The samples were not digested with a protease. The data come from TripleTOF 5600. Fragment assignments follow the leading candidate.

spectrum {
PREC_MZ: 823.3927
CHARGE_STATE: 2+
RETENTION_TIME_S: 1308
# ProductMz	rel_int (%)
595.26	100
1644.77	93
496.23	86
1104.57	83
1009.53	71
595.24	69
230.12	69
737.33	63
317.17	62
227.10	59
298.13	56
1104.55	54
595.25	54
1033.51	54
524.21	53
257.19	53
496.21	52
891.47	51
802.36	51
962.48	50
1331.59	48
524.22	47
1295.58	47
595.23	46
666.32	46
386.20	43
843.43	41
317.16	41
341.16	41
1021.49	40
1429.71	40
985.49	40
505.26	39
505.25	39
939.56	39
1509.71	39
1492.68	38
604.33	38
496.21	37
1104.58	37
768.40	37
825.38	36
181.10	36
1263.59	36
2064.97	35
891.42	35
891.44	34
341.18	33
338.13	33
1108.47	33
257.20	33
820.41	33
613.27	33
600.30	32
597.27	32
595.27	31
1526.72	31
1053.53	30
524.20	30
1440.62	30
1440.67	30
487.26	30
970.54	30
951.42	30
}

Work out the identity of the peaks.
{"y4": 505.26, "y5": 604.33, "y7": 820.41, "y8": 891.44, "y9": 962.48, "y10": 1033.51, "y11": 1104.55, "b2": 227.10, "b5": 613.27, "b14": 1526.72, "y2-H2O": 230.12, "y4-H2O": 487.26, "b3-H2O": 338.13, "b4-H2O": 524.22, "b5-H2O": 595.25, "b7-H2O": 737.33, "KEQ internal": 386.20}

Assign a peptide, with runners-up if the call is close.
EPEWAAAASEVKEQT, probability 99%

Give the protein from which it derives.
Protein disulfide-isomerase A6 (PDIA6, Q15084), residues 197 to 211.

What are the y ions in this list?
y4, y5, y7, y8, y9, y10 and y11.

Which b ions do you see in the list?
b2, b5 and b14.

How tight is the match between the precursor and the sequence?
The mass error is +4.7 ppm, as the calculated m/z is 823.3888.